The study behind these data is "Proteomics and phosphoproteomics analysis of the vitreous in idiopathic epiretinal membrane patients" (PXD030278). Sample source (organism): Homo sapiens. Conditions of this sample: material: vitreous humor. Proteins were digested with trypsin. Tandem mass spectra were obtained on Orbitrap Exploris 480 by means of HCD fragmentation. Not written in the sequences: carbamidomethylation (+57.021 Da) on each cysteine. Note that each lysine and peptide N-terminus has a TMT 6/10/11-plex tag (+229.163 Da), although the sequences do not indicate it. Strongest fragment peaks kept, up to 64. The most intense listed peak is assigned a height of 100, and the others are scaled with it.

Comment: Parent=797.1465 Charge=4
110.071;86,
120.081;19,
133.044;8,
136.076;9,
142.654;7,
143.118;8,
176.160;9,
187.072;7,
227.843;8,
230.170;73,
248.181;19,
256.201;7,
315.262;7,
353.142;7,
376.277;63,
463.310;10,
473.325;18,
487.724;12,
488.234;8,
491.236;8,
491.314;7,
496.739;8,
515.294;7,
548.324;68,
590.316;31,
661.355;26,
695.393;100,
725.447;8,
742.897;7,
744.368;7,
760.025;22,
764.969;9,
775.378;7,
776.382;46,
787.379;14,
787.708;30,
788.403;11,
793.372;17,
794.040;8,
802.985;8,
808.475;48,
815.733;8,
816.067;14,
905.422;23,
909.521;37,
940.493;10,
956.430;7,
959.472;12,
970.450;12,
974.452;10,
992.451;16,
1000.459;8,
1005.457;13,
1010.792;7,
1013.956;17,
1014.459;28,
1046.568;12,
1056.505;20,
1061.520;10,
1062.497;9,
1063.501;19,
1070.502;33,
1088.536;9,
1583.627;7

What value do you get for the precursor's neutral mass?
Taking the proton mass 1.00728 off the m/z and then multiplying by 4 gives 3184.557 Da.

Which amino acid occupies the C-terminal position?
It is lysine (K).

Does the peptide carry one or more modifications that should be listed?
Yes - deamidation on N10.

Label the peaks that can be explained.
- y4, 695.393
- imm(H), 110.071
- intact tag, 230.170
- y3, 548.324
- y1, 376.277
- y5, 808.475
- b5, 776.382
- y6, 909.521
- b15^2, 1070.502
- b3, 590.316
- b14^2 isotope, 1014.459
- b4, 661.355
- b6, 905.422
- imm(F), 120.081
- b8, 1063.501
- b14^2, 1013.956
- b17^3, 793.372
- b7, 992.451
- b14-NH3^2, 1005.457
- b13^2, 970.450
- b7-H2O, 974.452
- imm(C(cam)), 133.044
- internal-AD, 187.072

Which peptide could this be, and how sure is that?
TCVADESAEN[Deamidated]CDKSLHTLFGDK, probability 85%

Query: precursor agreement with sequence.
The calculated m/z comes out at 797.1479, for an error of -1.8 ppm.

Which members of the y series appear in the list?
y1, y3, y4, y5 and y6.

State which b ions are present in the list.
b3, b4, b5, b6, b7, b8, b13, b14, b15 and b17.

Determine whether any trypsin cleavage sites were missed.
After K13; 1 in total.